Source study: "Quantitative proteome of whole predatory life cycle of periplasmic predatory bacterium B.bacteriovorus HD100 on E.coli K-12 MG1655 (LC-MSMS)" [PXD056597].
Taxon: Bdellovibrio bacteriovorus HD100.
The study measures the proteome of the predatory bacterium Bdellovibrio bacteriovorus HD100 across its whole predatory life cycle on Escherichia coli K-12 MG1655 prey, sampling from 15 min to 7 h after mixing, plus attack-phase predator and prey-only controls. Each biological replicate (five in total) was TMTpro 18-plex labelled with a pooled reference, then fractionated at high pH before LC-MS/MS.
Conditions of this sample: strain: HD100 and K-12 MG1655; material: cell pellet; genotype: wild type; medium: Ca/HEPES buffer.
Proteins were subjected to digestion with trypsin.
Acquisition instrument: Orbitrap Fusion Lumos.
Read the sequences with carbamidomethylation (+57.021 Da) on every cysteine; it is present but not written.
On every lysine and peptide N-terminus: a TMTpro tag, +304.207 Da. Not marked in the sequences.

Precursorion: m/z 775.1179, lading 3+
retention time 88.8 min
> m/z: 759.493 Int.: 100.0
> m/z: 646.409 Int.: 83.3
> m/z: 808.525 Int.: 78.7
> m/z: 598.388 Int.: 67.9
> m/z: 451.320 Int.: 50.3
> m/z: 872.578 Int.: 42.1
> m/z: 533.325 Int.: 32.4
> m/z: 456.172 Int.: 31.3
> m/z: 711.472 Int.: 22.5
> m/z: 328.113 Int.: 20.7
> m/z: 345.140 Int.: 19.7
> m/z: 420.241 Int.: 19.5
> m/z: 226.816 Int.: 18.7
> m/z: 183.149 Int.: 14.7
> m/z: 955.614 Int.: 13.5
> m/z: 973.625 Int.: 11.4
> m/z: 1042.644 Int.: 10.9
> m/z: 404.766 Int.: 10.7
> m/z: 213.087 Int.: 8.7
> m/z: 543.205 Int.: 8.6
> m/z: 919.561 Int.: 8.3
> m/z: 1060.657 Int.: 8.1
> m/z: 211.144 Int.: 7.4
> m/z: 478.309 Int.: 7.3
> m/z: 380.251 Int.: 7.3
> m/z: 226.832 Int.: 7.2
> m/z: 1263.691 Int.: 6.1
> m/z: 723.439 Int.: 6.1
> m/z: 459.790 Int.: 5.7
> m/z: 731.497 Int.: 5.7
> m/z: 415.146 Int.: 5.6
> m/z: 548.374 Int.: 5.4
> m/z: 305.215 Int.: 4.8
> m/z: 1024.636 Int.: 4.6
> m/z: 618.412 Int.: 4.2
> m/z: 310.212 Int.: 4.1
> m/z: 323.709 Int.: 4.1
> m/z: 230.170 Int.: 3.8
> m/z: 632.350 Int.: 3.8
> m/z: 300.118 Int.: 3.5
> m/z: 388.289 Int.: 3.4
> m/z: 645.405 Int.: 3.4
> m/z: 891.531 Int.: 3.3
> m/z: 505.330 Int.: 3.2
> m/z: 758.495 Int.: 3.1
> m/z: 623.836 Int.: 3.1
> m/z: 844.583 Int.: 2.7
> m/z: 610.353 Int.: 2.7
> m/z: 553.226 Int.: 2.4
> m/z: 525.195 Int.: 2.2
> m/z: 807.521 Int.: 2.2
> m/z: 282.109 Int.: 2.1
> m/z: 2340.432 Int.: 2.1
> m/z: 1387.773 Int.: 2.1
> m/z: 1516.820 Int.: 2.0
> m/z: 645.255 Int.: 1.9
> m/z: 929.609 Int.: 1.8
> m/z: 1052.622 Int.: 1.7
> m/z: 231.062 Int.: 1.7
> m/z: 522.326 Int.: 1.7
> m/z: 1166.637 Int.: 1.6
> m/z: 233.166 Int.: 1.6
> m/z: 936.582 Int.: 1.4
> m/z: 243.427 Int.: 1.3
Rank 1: DILLITSPDDQPLFK
Match probability: 50%
Alternatives: DILIITSPDDQPLFK 50%
Neutral mass: 2322.332 Da
Fragment annotation (first sequence): y1 (451.32) | y2 (598.39) | y3 (711.47) | y4 (808.53) | y4++ (404.77) | y5 (936.58) | y7 (1166.64) | y8 (1263.69) | y8++ (632.35) | b1 (420.24) | b2 (533.33) | b3 (646.41) | b4 (759.49) | b5 (872.58) | b6 (973.63) | b7 (1060.66) | b10 (1387.77) | y5-NH3 (919.56) | y8-NH3++ (623.84) | b6-H2O (955.61) | b7-H2O (1042.64) | a2 (505.33) | a3 (618.41) | a4 (731.50) | a5 (844.58) | int PL-CO (183.15) | int PL (211.14) | int PD (213.09) | int DD (231.06) | int SPD-H2O (282.11) | int SPD (300.12) | int PDD (328.11) | int SPDD (415.15) | int PDDQ (456.17) | int PDDQP (553.23) | cleaved tag (305.22)